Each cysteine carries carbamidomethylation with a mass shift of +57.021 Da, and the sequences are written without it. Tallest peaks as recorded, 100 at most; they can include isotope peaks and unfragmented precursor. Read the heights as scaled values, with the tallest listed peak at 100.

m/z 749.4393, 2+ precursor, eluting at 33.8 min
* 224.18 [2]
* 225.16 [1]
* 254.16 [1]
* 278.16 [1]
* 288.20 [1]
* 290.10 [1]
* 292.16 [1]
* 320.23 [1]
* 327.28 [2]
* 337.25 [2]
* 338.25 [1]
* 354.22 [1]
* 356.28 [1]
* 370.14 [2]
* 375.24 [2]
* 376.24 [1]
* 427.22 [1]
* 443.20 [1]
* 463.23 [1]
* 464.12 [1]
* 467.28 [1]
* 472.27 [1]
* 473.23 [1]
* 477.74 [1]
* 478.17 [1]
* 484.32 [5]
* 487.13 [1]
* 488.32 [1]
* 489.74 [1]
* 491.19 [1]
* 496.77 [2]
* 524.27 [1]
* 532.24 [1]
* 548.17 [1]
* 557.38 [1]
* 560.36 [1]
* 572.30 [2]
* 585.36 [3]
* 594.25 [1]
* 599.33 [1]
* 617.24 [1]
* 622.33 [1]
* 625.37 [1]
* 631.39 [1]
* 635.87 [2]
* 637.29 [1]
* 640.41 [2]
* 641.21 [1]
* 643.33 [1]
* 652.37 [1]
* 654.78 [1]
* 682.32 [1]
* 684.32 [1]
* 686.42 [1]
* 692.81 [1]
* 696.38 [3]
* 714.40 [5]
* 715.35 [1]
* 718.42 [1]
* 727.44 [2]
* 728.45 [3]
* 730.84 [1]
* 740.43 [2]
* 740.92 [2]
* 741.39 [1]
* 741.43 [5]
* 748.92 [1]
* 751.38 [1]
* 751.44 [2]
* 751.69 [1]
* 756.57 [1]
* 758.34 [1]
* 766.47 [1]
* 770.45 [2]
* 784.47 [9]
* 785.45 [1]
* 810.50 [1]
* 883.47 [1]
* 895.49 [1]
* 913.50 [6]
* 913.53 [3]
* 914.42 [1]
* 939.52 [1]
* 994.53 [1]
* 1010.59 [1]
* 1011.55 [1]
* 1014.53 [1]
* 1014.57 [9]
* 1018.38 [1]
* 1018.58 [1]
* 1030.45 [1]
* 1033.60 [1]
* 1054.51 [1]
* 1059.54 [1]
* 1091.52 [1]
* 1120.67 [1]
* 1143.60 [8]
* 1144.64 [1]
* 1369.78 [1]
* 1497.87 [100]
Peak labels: parent 1497.87; y8 784.47; y10 1014.57; y11 1143.60; y9 913.50; b6 714.40; b4 484.32; b6-18 696.38; b5 585.36; parent-18^2 740.43; y7 727.44; y11^2 572.30; a3 327.28; b2-18 224.18; b3-18 337.25; parent-17^2 740.92; y3 375.24; b10-18^2 496.77; y2 288.20; b2-17 225.16; int. LETE 473.23; y8-18 766.47; b3-17 338.25; b9 939.52; b4-17 467.28; y13 1369.78; y4 488.32; y9-18 895.49
ID: KILETEGPAALSLR (99%)
PTMs: none
Molecular formula: C66H116N18O21
Theoretical neutral mass: 1496.8562 Da
Error: +5.2 ppm
Share of listed intensity explained: 68%
Cleavages seen: 10 of 13
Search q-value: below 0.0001
Protein: TetR-family transcriptional regulator (CCNA_02287, A0A0H3CA16)
Location: 26-39
Order not fixed by the main ion series: P8-A9, L13-R14

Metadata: The sample derives from Caulobacter vibrioides NA1000. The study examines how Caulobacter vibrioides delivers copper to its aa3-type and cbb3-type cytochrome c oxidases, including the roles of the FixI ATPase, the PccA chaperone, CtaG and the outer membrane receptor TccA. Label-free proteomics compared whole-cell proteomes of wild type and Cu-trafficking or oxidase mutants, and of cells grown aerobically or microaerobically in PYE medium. The peptides come from proteins digested with trypsin. The mass spectrometer was timsTOF Pro.